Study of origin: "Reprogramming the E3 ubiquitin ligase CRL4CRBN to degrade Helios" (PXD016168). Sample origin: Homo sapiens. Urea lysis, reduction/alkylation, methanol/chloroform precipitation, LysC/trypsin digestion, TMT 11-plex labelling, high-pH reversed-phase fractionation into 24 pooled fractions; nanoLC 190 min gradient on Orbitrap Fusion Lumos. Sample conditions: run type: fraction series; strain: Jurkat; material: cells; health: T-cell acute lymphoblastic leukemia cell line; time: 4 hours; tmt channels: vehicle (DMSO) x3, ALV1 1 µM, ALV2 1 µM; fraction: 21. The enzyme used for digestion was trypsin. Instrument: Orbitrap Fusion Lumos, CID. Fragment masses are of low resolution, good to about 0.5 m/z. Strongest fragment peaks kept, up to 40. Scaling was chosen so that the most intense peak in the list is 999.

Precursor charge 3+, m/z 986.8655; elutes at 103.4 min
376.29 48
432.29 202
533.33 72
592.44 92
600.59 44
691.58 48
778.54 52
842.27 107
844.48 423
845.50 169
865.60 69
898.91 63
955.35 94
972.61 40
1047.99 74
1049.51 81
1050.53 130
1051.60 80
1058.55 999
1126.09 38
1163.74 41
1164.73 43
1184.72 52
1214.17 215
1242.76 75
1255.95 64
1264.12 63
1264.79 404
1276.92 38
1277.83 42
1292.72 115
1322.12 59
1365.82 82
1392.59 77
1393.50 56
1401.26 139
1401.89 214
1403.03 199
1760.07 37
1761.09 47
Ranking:
- [+229.1629]-SDTPVDAQRPIGSEILGQSSVSEK[+229.1629], 99%
Modifications: a TMT 6/10/11-plex tag on the N-terminus and a TMT 6/10/11-plex tag on K24 | Theoretical neutral mass: 2957.5711 Da | Precursor neutral mass: 2957.575 Da | Order not shown by the fragments: S1-D2, P4-D6, A7-R9, P10-E14, G17-Q18, S22-E23
Peak identities: 376.29 y1, 432.29 b2, 533.33 b3, 592.44 y3, 600.59 b9^2, 691.58 y4, 778.54 y5, 842.27 b14^2, 844.48 b6, 845.50 b6 M+1, 865.60 y6, 955.35 b16^2, 1049.51 y18-H2O^2 or y18-NH3^2, 1050.53 y8, 1051.60 y8 M+1, 1058.55 y18^2, 1163.74 y9, 1264.12 y22^2, 1276.92 y10, 1760.07 y15, 1761.09 y15 M+1